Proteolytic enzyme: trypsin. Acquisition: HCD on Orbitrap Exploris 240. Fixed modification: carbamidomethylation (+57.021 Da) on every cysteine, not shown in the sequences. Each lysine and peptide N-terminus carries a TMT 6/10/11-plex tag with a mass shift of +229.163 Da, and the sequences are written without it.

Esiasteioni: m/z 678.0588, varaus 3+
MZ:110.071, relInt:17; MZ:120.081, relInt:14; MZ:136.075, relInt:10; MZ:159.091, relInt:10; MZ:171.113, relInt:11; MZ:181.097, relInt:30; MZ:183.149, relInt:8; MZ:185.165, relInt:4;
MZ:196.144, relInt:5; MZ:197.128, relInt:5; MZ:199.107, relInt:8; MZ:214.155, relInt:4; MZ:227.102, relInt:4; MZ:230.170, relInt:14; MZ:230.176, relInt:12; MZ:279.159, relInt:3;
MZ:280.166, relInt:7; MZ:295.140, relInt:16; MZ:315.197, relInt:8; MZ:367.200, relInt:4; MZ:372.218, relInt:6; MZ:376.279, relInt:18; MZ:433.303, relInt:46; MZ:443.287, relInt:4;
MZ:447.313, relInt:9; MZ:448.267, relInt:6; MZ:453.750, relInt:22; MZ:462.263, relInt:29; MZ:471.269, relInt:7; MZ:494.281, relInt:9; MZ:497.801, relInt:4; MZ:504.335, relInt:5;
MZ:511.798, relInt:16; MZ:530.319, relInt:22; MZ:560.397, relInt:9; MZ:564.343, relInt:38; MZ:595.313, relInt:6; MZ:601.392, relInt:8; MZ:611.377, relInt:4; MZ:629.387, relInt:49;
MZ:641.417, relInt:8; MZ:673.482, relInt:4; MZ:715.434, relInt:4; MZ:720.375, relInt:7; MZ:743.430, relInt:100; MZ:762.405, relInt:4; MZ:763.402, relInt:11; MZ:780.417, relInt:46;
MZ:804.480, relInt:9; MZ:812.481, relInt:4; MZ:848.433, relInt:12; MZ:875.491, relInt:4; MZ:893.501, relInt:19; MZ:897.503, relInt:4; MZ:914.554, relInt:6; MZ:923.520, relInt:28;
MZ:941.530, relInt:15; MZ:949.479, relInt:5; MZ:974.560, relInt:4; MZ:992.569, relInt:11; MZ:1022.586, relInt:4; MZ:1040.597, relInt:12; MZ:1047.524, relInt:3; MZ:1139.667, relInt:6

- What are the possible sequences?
  1) VNSVNPTVVLTDMGK (90%)

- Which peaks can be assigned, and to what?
  376.279 y1, 433.303 y2, 564.343 y3, 780.417 y5, 893.501 y6, 992.569 y7, 443.287 b2, 530.319 b3, 629.387 b4, 743.430 b5, 941.530 b7, 1040.597 b8, 1139.667 b9, 762.405 y5-H2O, 875.491 y6-H2O, 974.560 y7-H2O, 611.377 b4-H2O, 923.520 b7-H2O, 1022.586 b8-H2O, 601.392 a4, 715.434 a5, 171.113 int(PT-CO), 181.097 int(PT-H2O), 199.107 int(PT), 230.170 whole tag

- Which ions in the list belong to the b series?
  b2, b3, b4, b5, b7, b8 and b9.

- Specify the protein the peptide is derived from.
  Carbonyl reductase [NADPH] 2 (Cbr2, P08074), residues 174 to 188.

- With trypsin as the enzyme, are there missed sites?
  The peptide contains none.